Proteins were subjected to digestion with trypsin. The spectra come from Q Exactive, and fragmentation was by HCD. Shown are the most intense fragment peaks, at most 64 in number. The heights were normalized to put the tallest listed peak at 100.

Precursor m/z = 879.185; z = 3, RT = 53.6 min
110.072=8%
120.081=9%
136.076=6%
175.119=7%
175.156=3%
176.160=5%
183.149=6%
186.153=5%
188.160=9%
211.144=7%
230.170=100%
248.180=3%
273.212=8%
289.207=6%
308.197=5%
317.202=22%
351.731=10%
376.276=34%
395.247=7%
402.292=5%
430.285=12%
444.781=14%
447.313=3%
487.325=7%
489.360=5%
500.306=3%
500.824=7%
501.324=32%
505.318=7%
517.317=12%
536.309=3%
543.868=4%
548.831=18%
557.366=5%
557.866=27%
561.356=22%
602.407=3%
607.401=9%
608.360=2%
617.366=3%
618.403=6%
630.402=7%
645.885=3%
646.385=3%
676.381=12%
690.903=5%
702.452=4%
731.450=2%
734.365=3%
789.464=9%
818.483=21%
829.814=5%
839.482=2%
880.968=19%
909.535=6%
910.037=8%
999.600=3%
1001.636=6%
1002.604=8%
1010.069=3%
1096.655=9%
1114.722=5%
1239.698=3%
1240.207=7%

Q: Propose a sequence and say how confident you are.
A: [TMT6plex]-SISLTSALLTEK[TMT6plex]DAELEK[TMT6plex] (0.99)

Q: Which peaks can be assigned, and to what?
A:
m/z 230.170: intact tag
m/z 289.207: a1
m/z 317.202: b1
m/z 376.276: y1
m/z 402.292: a2
m/z 430.285: b2
m/z 505.318: y2
m/z 517.317: b3
m/z 602.407: a4
m/z 618.403: y3
m/z 630.402: b4
m/z 645.885: y7^2+
m/z 646.385: y7^2+ isotope
m/z 731.450: b5
m/z 818.483: b6
m/z 909.535: b13^2+
m/z 910.037: b13^2+ isotope
m/z 1002.604: b8

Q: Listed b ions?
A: b1, b2, b3, b4, b5, b6, b8 and b13.